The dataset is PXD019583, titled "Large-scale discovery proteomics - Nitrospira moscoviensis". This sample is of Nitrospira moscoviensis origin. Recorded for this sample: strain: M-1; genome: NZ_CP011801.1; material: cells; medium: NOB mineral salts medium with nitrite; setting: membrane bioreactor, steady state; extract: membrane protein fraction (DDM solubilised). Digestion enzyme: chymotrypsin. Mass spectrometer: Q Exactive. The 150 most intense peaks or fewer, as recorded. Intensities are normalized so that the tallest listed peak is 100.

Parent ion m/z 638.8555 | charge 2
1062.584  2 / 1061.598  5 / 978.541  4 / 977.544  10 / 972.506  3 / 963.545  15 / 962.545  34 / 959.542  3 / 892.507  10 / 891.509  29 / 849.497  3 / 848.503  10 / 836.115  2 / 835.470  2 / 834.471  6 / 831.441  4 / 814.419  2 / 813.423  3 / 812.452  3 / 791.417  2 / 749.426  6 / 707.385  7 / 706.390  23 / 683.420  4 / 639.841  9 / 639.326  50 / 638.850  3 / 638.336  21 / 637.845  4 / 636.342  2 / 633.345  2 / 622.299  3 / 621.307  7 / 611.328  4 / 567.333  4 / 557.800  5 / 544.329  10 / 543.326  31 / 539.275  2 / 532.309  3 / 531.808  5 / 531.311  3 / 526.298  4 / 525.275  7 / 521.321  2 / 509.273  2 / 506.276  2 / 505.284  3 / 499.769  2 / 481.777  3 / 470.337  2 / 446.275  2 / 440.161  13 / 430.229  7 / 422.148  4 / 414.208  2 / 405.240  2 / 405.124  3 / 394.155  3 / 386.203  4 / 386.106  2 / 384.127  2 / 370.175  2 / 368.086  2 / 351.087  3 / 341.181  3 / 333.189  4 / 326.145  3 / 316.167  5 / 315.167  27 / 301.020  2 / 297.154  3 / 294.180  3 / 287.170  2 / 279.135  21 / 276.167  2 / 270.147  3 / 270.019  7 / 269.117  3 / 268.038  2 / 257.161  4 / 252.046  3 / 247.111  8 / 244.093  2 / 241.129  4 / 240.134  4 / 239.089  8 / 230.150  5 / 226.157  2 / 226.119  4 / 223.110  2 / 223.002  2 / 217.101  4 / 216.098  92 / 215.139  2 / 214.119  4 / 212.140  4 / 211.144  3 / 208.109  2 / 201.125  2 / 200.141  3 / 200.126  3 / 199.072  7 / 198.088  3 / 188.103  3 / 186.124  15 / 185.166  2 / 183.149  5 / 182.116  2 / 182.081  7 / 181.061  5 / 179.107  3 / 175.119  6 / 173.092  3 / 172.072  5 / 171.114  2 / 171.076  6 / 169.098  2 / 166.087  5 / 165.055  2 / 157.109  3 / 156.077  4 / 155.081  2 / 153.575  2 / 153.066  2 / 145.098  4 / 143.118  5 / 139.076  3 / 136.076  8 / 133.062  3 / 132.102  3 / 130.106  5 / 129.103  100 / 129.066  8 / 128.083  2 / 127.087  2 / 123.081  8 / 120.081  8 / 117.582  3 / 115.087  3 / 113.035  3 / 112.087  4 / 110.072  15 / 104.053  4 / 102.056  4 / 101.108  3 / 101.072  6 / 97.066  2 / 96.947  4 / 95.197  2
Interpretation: TNVAGKYPIGTR
How sure: 0.99
Also possible: none in contention
PTMs: none | Molecular formula: C56H93N17O17 | Share of listed intensity explained: 36% | Cleavages seen: 9 of 11 | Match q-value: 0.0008 | From protein: Small ribosomal subunit protein bS1 (rpsA, A0A0K2G782) | Species: Nitrospira moscoviensis | Peptide ends: one end was not made by the enzyme | Order taken from the database: T1-N2, G5-K6
Annotated peaks: b2 at 216.098 | y9 at 962.545 | y5 at 543.326 | y8 at 891.509 | b3 at 315.167 | y6 at 706.390 | y9 M+1 at 963.545 | y8 M+1 at 892.507 | y5 M+1 at 544.329 | Y immonium at 136.076 | b2-NH3 at 199.072 | y1 at 175.119 | b3 M+1 at 316.167 | b2 M+1 at 217.101 | int(AGK) at 257.161 | R-NH3 immonium at 112.087 | b4 at 386.203 | y5-NH3 at 526.298 | y3 at 333.189 | b8 at 831.441 | y10++ at 531.311 | b8-H2O at 813.423 | y9++ at 481.777 | y1-H2O at 157.109 | b2-H2O at 198.088 | a2 at 188.103 | K immonium at 101.108 | b3-H2O at 297.154 | a3 at 287.170 | b8-H2O M+1 at 814.419 | y4 at 446.275 | y2 at 276.167